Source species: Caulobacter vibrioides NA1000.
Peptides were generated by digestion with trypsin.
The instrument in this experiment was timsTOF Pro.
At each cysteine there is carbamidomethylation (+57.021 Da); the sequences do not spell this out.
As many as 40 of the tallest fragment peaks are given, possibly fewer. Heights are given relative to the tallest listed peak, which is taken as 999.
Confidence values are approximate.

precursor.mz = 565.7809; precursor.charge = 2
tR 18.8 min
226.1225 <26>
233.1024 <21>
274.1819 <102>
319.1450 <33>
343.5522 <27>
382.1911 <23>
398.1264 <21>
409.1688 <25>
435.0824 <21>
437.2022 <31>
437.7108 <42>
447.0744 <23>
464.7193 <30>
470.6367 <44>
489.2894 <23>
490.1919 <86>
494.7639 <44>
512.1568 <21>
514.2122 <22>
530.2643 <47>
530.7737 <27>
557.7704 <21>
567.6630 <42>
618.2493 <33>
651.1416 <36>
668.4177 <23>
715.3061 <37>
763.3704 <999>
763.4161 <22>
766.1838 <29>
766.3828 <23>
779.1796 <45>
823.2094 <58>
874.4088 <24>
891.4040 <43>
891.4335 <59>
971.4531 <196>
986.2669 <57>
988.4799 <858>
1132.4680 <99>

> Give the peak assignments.
y2+ 274.1819 | y6+ 763.3704 | y6++ 382.1911 | y7+ 891.4335 | y8+ 988.4799 | y9++ 530.2643 | y7-NH3+ 874.4088 | y7-NH3++ 437.7108 | y8-NH3+ 971.4531 | internal-PYND 490.1919 | internal-PQPYND 715.3061

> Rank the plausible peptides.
{"AAPQPYNDVR": 0.99}

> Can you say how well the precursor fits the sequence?
Calculation gives m/z 565.7831, hence an error of -3.9 ppm.

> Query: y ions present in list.
y2, y6, y7, y8 and y9.

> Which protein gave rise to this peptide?
Uncharacterized protein (CCNA_02436, A0A0H3CC34), residues 45 to 54.

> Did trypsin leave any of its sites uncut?
It has none.